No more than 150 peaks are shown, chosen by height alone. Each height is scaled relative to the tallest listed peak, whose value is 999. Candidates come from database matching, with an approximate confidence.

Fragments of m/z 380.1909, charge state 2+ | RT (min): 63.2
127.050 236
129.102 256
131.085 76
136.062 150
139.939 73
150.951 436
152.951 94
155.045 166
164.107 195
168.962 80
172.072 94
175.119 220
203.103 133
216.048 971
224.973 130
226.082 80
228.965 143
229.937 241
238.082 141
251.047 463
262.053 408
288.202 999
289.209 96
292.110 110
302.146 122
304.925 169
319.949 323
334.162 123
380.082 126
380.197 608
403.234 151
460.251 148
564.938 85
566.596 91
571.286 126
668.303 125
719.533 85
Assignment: GNQGDLR (almost certain)
Chemical formula: C29H50N12O12
Monoisotopic mass: 758.3671 Da
Precursor error: +0.2 ppm
Explained intensity: 21%
Backbone bonds with an ion: 4 of 6
Neutral mass: 758.367 Da
Residues the ladder does not order: G1-N2, G4-D5
Labelled peaks:
mz,ion
155.045,b2-NH3
172.072,b2
175.119,y1
288.202,y2
460.251,y4
571.286,y5-NH3

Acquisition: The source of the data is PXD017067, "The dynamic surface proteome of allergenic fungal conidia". Experimental condition: strain: CEA10; material: resting conidia. The peptides result from digestion with trypsin. The experiment used Q Exactive as its mass spectrometer.